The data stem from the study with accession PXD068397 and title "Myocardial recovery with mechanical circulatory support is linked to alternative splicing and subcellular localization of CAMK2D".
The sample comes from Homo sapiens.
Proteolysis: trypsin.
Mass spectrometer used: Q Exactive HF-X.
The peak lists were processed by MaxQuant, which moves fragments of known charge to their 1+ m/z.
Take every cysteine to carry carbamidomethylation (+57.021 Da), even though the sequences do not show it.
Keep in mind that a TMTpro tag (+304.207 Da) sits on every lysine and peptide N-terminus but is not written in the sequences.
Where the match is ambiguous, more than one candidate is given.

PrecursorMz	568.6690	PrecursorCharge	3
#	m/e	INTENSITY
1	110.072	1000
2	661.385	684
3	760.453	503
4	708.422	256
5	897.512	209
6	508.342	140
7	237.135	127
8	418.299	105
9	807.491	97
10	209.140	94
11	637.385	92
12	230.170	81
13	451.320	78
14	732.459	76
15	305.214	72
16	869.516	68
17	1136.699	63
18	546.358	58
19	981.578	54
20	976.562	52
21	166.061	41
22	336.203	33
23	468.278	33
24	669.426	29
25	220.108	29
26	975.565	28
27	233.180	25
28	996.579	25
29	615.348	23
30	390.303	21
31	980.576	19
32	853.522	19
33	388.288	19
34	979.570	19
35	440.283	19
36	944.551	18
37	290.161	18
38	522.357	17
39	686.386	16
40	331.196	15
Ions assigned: 451.320: y1, 508.342: y2, 637.385: y3, 708.422: y4, 807.491: y5, 944.551: y6, 418.299: b1, 546.358: b2, 661.385: b3, 760.453: b4, 897.512: b5, 996.579: b6, 390.303: a1, 732.459: a4, 869.516: a5, 209.140: int VH-CO, 237.135: int VH, 336.203: int VHV, 110.072: immonium H, 305.214: cleaved tag
Candidate peptides:
1) LQDVHVAEGK [99%]
Modifications: only the fixed ones | Molecular formula: C63[13C]14H128N16[15N]4O22 | Monoisotopic mass: 1702.9863 Da | Precursor mass error: -0.7 ppm | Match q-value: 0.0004 | Source protein: Myosin light chain kinase, smooth muscle (MYLK, Q15746) | Position in protein: 1104-1113